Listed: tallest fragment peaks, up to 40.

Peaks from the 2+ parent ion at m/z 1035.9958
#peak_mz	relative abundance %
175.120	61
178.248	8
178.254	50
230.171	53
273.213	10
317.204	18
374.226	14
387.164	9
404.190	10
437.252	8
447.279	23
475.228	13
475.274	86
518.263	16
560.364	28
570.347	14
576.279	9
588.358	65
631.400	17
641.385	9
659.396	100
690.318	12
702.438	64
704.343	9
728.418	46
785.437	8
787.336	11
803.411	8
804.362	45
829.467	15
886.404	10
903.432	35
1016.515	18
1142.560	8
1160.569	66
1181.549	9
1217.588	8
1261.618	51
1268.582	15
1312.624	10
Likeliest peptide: (+229.16)-AGC(+57.02)WVSGAEAEGTEVYR
Reliability: probable
Chemical formula: C86[13C]4H136N23[15N]O30S
Calculated monoisotopic mass: 2069.9679 Da
Share of listed intensity explained: 18%
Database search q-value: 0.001
Source protein: RNA methyltransferase, TrmH family, group 3 (Dhaf_0401, B8G1U5)
Taxon: Desulfitobacterium hafniense
Observed mass: 2069.977 Da
Peak annotations: 175.12 -> y1+, 230.17 -> cleaved tag, 273.21 -> a1+, 437.25 -> y3+, 518.26 -> b3+, 704.34 -> b4+, 803.41 -> b5+, 1181.55 -> y11+, 1268.58 -> y12+

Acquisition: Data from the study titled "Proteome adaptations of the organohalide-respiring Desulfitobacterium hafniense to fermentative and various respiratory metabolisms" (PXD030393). Source organism: Desulfitobacterium hafniense DCB-2. The sample: strain: DCB-2; material: cells; extract: OFF-Gel peptide fraction; fraction: 01. Digestion enzyme: trypsin. The mass spectrometer used was Orbitrap Fusion Lumos, with HCD as the fragmentation method.